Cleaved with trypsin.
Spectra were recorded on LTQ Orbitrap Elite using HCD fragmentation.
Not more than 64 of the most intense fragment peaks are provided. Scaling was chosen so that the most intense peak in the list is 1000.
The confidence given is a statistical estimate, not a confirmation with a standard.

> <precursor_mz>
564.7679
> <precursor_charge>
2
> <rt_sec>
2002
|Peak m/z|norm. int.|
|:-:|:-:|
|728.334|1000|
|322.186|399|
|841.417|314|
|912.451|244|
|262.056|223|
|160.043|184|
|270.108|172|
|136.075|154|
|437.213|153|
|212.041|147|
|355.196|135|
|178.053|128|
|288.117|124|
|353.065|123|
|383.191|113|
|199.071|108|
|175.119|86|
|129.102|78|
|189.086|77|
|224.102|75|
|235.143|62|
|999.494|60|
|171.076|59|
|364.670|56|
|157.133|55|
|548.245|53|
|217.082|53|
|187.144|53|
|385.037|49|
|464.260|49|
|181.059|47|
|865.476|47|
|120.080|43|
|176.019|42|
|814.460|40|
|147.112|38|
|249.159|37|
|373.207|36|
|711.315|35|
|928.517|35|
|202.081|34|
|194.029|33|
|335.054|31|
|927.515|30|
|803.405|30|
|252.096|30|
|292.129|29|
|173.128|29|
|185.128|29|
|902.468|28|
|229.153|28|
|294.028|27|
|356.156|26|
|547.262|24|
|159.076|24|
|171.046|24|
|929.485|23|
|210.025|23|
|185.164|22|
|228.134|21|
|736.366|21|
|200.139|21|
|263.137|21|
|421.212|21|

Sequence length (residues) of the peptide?
The peptide has 9 residues.

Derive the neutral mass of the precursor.
The calculation (m/z − 1.00728) × 2 returns 1127.521 Da.

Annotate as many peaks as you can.
m/z 175.12: y1
m/z 322.19: y2
m/z 437.21: y3
m/z 728.33: y5
m/z 364.67: y5 2+
m/z 841.42: y6
m/z 421.21: y6 2+
m/z 912.45: y7
m/z 999.49: y8
m/z 217.08: b2
m/z 288.12: b3
m/z 547.26: y4-H2O
m/z 548.25: y4-NH3
m/z 356.16: y5-NH3 2+
m/z 199.07: b2-H2O
m/z 270.11: b3-H2O
m/z 383.19: b4-H2O
m/z 189.09: a2
m/z 157.13: int. AL-CO
m/z 159.08: int. SA
m/z 185.13: int. AL
m/z 292.13: int. YQ
m/z 120.08: immonium F
m/z 136.08: immonium Y

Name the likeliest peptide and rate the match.
ESALYQDFR
Match confidence: secure, 99%
Alternatives: -

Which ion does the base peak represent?
Ion: y5. m/z: 728.334. Corresponds to the last 5 residues (YQDFR), charge 1+.